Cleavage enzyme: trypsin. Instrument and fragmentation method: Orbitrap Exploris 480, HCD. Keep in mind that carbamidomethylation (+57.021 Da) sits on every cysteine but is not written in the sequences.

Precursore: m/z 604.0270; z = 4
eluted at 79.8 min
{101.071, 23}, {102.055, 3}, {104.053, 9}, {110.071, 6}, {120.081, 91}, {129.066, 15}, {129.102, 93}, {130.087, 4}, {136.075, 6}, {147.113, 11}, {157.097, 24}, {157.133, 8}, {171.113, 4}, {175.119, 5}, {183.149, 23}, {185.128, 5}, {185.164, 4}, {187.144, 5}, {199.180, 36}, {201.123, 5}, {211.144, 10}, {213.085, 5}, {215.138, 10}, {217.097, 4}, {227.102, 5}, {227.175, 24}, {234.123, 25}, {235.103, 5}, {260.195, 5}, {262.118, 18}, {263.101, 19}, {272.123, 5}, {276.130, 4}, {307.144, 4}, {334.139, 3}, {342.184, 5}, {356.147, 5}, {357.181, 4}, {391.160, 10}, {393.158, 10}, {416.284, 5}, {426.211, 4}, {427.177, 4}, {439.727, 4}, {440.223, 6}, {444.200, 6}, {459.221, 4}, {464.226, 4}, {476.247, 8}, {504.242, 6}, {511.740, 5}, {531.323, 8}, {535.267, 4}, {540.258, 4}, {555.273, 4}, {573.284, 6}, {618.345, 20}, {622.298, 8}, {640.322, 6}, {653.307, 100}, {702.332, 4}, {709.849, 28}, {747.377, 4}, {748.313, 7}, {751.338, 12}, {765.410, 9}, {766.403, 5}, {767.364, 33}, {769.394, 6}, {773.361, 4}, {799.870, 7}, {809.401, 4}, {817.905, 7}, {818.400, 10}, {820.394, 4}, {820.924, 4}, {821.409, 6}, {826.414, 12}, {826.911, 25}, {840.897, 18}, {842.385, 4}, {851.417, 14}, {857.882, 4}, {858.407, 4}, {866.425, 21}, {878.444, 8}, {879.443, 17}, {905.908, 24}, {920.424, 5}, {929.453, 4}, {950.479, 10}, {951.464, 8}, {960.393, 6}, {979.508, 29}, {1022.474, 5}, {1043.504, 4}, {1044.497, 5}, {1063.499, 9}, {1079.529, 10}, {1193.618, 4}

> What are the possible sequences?
NFMPLPDFGGHHPDPNPVHCK
Assignment confidence: 99%

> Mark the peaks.
104.05 Imm-M
110.07 Imm-H
120.08 Imm-F
129.10 y1-H2O
130.09 y1-NH3
147.11 y1
234.12 a2
262.12 b2
307.14 y2
342.18 internal-MPL
393.16 b3
426.21 y7²⁺
427.18 y3-NH3
444.20 y3
640.32 y5
799.87 y14²⁺
851.42 y7
905.91 y16²⁺
1063.50 y9
Probably mixed in: GAFDLPEEAKESASAMR (3+, m/z 603.62): b2 129.07, y1 175.12, b4 391.16, y4 464.23, b5 504.24, y5 535.27, y6 622.30, y7 751.34